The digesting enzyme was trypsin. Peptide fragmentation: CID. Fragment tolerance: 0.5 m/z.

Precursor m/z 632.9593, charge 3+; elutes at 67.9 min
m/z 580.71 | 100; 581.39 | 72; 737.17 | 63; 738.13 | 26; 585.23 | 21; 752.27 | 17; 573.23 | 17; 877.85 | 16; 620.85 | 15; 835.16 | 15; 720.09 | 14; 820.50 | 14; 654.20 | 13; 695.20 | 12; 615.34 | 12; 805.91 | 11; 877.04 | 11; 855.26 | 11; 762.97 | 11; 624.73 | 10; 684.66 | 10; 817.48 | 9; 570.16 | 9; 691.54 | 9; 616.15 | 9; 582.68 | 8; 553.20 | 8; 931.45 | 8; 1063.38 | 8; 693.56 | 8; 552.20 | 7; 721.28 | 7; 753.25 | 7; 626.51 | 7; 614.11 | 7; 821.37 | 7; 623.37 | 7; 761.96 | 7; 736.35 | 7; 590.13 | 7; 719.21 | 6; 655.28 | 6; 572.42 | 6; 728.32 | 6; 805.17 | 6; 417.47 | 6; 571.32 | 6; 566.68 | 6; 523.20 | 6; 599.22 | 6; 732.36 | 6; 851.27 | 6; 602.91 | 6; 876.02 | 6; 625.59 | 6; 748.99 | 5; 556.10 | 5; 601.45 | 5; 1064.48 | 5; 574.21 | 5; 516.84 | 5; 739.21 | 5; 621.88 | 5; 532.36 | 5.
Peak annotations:
y11^2	580.71
b6	737.17
b6 M+1	738.13
y7	752.27
b10^2 or b5-NH3	573.23
b6-NH3	720.09
y12^2	654.20
y6	695.20
b8	931.45
y10	1063.38
b6-NH3 M+1	721.28
y7 M+1	753.25
b5	590.13
b6-H2O	719.21
y8	851.27
y10 M+1	1064.48
y10^2	532.36
Plausible peptides:
1. NM(ox)WAAFPPDVGGNVDYK (prob. 0.90)